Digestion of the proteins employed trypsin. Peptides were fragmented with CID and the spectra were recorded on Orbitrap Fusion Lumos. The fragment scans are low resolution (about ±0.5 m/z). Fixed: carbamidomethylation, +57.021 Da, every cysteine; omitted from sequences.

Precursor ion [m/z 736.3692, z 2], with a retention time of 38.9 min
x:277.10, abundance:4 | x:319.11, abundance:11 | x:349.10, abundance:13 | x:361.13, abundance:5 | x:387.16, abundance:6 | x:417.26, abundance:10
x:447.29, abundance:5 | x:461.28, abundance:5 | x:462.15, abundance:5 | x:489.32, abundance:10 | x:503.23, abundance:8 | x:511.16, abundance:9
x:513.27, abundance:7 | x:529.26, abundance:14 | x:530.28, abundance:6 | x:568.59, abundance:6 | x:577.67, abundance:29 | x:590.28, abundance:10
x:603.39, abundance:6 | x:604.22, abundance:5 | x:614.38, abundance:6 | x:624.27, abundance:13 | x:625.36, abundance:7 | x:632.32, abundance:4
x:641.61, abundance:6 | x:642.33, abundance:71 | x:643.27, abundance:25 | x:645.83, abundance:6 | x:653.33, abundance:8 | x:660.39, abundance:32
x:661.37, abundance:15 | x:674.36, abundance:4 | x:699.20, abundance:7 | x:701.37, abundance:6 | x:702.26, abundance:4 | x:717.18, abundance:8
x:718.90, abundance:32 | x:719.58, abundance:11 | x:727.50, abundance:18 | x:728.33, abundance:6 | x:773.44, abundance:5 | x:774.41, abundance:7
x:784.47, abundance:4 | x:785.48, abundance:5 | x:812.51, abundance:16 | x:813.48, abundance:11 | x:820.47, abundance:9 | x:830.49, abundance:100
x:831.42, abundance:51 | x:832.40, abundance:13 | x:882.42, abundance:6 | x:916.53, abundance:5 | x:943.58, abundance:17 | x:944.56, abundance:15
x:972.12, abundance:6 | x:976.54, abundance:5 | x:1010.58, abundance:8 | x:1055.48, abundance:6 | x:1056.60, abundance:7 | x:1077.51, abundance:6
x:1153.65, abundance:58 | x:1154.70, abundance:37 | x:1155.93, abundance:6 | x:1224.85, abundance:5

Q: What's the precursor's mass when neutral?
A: (m/z − 1.00728) × 2 = 1470.724 Da.

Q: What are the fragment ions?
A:
m/z 319.11: b3
m/z 417.26: y5
m/z 511.16: b5-H2O
m/z 529.26: b5
m/z 530.28: b5 isotope
m/z 577.67: y12^2
m/z 614.38: a6
m/z 624.27: b6-H2O
m/z 642.33: b6
m/z 660.39: y7
m/z 661.37: y7 isotope
m/z 727.50: precursor-H2O^2
m/z 773.44: y8
m/z 784.47: a8
m/z 812.51: b8
m/z 813.48: b8 isotope
m/z 830.49: y9
m/z 831.42: y9 isotope
m/z 943.58: y10
m/z 1055.48: b10
m/z 1056.60: y11
m/z 1153.65: y12
m/z 1154.70: y12 isotope

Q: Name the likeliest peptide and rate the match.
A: TGCPLIGINEGGGAR
Reliability: very strong

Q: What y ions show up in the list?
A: y5, y7, y8, y9, y10, y11 and y12.

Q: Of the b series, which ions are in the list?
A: b3, b5, b6, b8 and b10.